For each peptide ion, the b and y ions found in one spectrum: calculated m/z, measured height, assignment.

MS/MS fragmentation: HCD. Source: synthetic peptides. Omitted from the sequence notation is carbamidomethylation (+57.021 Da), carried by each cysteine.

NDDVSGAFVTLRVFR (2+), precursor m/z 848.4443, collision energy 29
175.119 / 25.1 (y1) | 230.077 / 9.8 (b2) | 345.104 / 23.5 (b3) | 444.173 / 7.2 (b4) | 531.205 / 3.9 (b5) |
583.346 / 6.4 (y10^2+) | 626.862 / 8.7 (y11^2+) | 676.396 / 100.0 (y12^2+) | 733.909 / 99.6 (y13^2+) | 791.423 / 6.9 (y14^2+) |
1252.716 / 6.6 (y11) | 1521.770 / 12.3 (b14)

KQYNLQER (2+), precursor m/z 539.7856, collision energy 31
175.119 / 11.0 (y1) | 257.161 / 7.9 (b2) | 304.162 / 5.7 (y2) | 420.224 / 3.9 (b3) | 432.220 / 9.4 (y3) |
475.738 / 3.1 (y7^2+) | 534.267 / 1.0 (b4) | 545.304 / 9.9 (y4) | 647.351 / 1.7 (b5) | 659.347 / 21.7 (y5) |
775.410 / 1.2 (b6) | 822.410 / 100.0 (y6) | 904.452 / 2.0 (b7) | 950.469 / 73.3 (y7)

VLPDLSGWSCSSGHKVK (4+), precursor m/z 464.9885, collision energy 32
147.113 / 46.7 (y1) | 213.160 / 58.3 (b2) | 246.181 / 16.5 (y2) | 310.213 / 2.3 (b3) | 328.198 / 6.2 (y6^2+) |
330.499 / 5.6 (y9^3+) | 371.714 / 9.4 (y7^2+) | 374.276 / 11.5 (y3) | 392.526 / 2.8 (y10^3+) | 425.239 / 18.5 (b4) |
451.729 / 34.1 (y8^2+) | 495.245 / 100.0 (y9^2+) | 511.335 / 7.3 (y4) | 538.324 / 13.1 (b5) | 548.931 / 20.9 (y15^3+) |
568.357 / 14.2 (y5) | 588.285 / 20.5 (y10^2+) | 616.796 / 44.3 (y11^2+) | 655.389 / 24.4 (y6) | 660.312 / 33.8 (y12^2+) |
682.377 / 4.9 (b7) | 716.854 / 15.6 (y13^2+) | 742.421 / 53.8 (y7) | 774.367 / 19.3 (y14^2+) | 902.451 / 18.9 (y8) |
989.483 / 26.9 (y9) | 1232.584 / 2.0 (y11)

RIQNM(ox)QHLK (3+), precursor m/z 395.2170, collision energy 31
147.113 / 100.0 (y1) | 260.197 / 37.4 (y2) | 270.192 / 51.7 (b2) | 330.168 / 10.7 (b5^2+) | 397.256 / 28.1 (y3) |
398.251 / 77.0 (b3) | 512.294 / 79.3 (b4) | 787.388 / 20.7 (b6)

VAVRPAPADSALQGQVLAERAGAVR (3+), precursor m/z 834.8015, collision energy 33
171.113 / 17.2 (b2) | 175.119 / 55.1 (y1) | 270.181 / 4.2 (b3) | 274.187 / 2.7 (y2) | 315.196 / 24.5 (y6^2+) |
345.224 / 1.6 (y3) | 381.735 / 1.5 (b8^2+) | 402.246 / 5.8 (y4) | 415.236 / 2.0 (y8^2+) | 426.282 / 44.6 (b4) |
439.248 / 4.2 (b9^2+) | 471.778 / 2.9 (y9^2+) | 473.283 / 11.2 (y5) | 482.764 / 9.7 (b10^2+) | 518.283 / 7.2 (b11^2+) |
521.312 / 4.0 (y10^2+) | 574.825 / 4.0 (b12^2+) | 585.341 / 1.5 (y11^2+) | 594.372 / 9.4 (b6) | 613.852 / 7.7 (y12^2+) |
629.384 / 4.6 (y6) | 638.854 / 2.6 (b13^2+) | 667.365 / 3.6 (b14^2+) | 677.881 / 5.2 (y13^2+) | 731.394 / 2.5 (b15^2+) |
734.423 / 4.6 (y14^2+) | 762.462 / 3.8 (b8) | 769.942 / 4.1 (y15^2+) | 780.928 / 3.3 (b16^2+) | 813.458 / 100.0 (y16^2+) |
829.464 / 34.0 (y8) | 870.971 / 6.3 (y17^2+) | 877.489 / 54.2 (b9) | 906.490 / 4.0 (y18^2+) | 942.548 / 4.5 (y9) |
955.016 / 25.6 (y19^2+) | 964.521 / 8.1 (b10) | 990.535 / 3.6 (y20^2+) | 1015.561 / 4.6 (b20^2+) | 1035.558 / 28.6 (b11) |
1039.061 / 68.8 (y21^2+) | 1041.616 / 2.1 (y10) | 1115.109 / 7.4 (b23^2+) | 1148.642 / 16.7 (b12) | 1164.643 / 12.2 (b24^2+) |
1166.646 / 3.0 (y23^2+) | 1226.696 / 3.5 (y12) | 1276.701 / 4.5 (b13) | 1333.722 / 3.5 (b14) | 1461.781 / 2.7 (b15) |
1874.013 / 2.9 (b19)

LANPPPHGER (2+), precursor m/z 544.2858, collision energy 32
175.119 / 36.4 (y1) | 185.128 / 11.3 (b2) | 298.151 / 7.0 (y5^2+) | 299.171 / 10.6 (b3) | 346.677 / 35.3 (y6^2+) |
395.204 / 100.0 (y7^2+) | 452.225 / 9.0 (y8^2+) | 595.295 / 26.1 (y5) | 692.347 / 50.4 (y6) | 789.400 / 85.9 (y7)

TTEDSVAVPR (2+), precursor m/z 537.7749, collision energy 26
203.103 / 63.2 (b2) | 271.176 / 0.4 (y5^2+) | 272.172 / 66.6 (y2) | 314.692 / 0.6 (y6^2+) | 332.145 / 5.0 (b3) |
371.240 / 26.9 (y3) | 436.727 / 5.4 (y8^2+) | 442.277 / 83.1 (y4) | 447.172 / 14.0 (b4) | 487.251 / 10.1 (y9^2+) |
534.204 / 7.6 (b5) | 541.346 / 31.5 (y5) | 628.378 / 39.8 (y6) | 633.273 / 4.6 (b6) | 704.310 / 5.3 (b7) |
743.405 / 60.5 (y7) | 803.378 / 3.3 (b8) | 872.447 / 100.0 (y8) | 973.495 / 5.0 (y9)

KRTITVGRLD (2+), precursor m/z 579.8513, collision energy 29
134.045 / 8.5 (y1) | 247.129 / 12.7 (y2) | 285.203 / 21.2 (b2) | 386.251 / 4.9 (b3) | 456.791 / 100.0 (b8^2+) |
460.251 / 7.3 (y4) | 499.335 / 38.7 (b4) | 513.333 / 59.5 (b9^2+) | 515.804 / 33.2 (y9^2+) | 600.383 / 3.2 (b5) |
660.367 / 11.6 (y6) | 699.451 / 3.8 (b6) | 773.452 / 13.7 (y7) | 874.499 / 42.6 (y8)

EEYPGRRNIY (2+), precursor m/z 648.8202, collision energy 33
182.081 / 6.3 (y1) | 259.092 / 39.6 (b2) | 295.165 / 1.3 (y2) | 422.156 / 2.8 (b3) | 438.246 / 24.7 (y7^2+) |
444.720 / 8.1 (b7^2+) | 501.741 / 24.8 (b8^2+) | 519.778 / 100.0 (y8^2+) | 558.283 / 14.9 (b9^2+) | 565.309 / 5.8 (y4) |
584.299 / 35.0 (y9^2+) | 732.331 / 2.5 (b6) | 778.432 / 0.9 (y6) | 875.485 / 5.4 (y7) | 1038.548 / 1.4 (y8)

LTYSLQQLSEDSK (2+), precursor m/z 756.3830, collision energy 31
147.113 / 22.9 (y1) | 215.139 / 45.8 (b2) | 234.145 / 48.4 (y2) | 349.172 / 27.3 (y3) | 465.234 / 22.8 (b4) |
478.214 / 17.4 (y4) | 565.246 / 79.3 (y5) | 578.318 / 5.3 (b5) | 649.317 / 34.2 (y11^2+) | 678.330 / 58.2 (y6) |
806.389 / 66.8 (y7) | 934.448 / 76.5 (y8) | 1047.532 / 64.0 (y9) | 1134.564 / 100.0 (y10) | 1297.627 / 63.6 (y11) |
1398.675 / 16.9 (y12)

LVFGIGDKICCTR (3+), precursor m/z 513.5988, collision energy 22
175.119 / 0.3 (y1) | 213.160 / 15.5 (b2) | 360.228 / 1.2 (b3) | 417.250 / 1.0 (b4) | 419.207 / 0.3 (y6^2+) |
505.231 / 11.5 (y8^2+) | 530.334 / 0.9 (b5) | 561.773 / 4.9 (y9^2+) | 590.284 / 18.7 (y10^2+) | 596.228 / 0.4 (y4) |
663.818 / 100.0 (y11^2+) | 709.312 / 0.4 (y5) | 713.352 / 7.1 (y12^2+) | 837.407 / 0.3 (y6)